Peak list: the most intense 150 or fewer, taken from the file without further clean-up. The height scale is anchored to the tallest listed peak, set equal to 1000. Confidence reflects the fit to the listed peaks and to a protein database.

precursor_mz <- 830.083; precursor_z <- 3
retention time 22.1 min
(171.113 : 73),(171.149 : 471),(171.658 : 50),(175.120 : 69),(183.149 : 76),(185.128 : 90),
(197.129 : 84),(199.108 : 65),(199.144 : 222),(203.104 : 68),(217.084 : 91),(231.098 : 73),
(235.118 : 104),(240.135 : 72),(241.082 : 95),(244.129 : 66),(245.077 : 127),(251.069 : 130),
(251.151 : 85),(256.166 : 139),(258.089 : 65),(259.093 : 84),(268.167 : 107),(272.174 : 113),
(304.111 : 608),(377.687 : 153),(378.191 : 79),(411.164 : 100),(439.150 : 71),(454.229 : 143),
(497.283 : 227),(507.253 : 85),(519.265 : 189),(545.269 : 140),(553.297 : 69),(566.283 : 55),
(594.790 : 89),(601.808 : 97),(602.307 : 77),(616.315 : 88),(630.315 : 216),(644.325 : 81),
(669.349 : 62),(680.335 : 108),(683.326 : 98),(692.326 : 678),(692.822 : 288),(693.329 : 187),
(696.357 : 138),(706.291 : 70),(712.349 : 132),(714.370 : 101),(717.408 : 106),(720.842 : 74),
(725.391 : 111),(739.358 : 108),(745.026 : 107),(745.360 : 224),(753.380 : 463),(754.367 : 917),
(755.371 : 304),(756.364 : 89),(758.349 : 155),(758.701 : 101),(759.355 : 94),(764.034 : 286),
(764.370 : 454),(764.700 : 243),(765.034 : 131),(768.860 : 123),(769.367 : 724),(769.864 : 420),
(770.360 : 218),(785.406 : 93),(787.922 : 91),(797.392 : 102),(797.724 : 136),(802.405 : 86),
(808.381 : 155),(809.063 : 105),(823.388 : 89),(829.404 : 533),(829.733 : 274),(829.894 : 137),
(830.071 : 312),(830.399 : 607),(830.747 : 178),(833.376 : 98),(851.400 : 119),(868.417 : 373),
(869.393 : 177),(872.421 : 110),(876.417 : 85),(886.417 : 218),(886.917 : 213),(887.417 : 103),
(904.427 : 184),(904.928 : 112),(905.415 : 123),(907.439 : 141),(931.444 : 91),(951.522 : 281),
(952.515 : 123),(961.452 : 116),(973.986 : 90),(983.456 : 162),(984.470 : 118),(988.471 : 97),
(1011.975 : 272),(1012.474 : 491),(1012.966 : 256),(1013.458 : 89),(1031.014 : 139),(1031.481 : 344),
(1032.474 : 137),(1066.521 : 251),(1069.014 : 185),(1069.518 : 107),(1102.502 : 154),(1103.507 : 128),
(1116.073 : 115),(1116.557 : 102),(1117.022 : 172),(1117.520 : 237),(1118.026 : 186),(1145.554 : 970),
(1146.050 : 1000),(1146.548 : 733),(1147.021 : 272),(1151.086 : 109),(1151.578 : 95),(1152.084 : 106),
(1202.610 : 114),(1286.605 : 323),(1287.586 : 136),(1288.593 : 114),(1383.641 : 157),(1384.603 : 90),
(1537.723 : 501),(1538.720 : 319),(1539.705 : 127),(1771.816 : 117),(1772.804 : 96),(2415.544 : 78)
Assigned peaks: int IG at 171.11, a2 at 171.15, y1 at 175.12, b2 at 199.14, int HP at 235.12, b3 at 256.17, int PC(cam) at 258.09, int GPI at 268.17, y2 at 272.17, y6++ at 377.69, y6++ 13C at 378.19, y4 at 497.28, int PGPP(ox)AA at 507.25, b12++ at 553.30, y12++ at 692.33, y12++ 13C at 692.82, y12++ 13C2 at 693.33, b8 at 717.41, y13++ at 720.84, y21+++ at 745.03, y21+++ 13C at 745.36, y6 at 754.37, y6 13C at 755.37, y22+++ at 764.03, y22+++ 13C at 764.37, y22+++ 13C2 at 764.70, y22+++ 13C3 at 765.03, y14++ at 769.37, y14++ 13C at 769.86, y14++ 13C2 at 770.36, y7-NH3 at 851.40, y7 at 868.42, y16++ at 886.42, y16++ 13C at 886.92, y16++ 13C2 at 887.42, b10 at 951.52, y18++ at 983.46, y19++ at 1011.98, y19++ 13C at 1012.47, y19++ 13C2 at 1012.97, y8 at 1031.48, y9 at 1102.50, y9 13C at 1103.51, y21++ at 1117.02, y21++ 13C at 1117.52, y21++ 13C2 at 1118.03, y22++ at 1145.55, y22++ 13C at 1146.05, y22++ 13C2 at 1146.55, y11 at 1286.61, y12 at 1383.64, y14 at 1537.72, y14 13C at 1538.72, y16 at 1771.82
Possible peptides:
  VVGPIGGHPHPGPP(ox)AAYNPC(cam)PQPR (65%)
  VVGPIGGHPHPGP(ox)PAAYNPC(cam)PQPR (5%)

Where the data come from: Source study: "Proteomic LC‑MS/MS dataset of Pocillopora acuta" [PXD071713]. The sample was sourced from Pocillopora acuta. Recorded for this sample: material: whole larvae (pool of 10); time: planula larva. Peptides were generated by digestion with trypsin. Spectra were acquired by HCD fragmentation; the instrument was Q Exactive HF.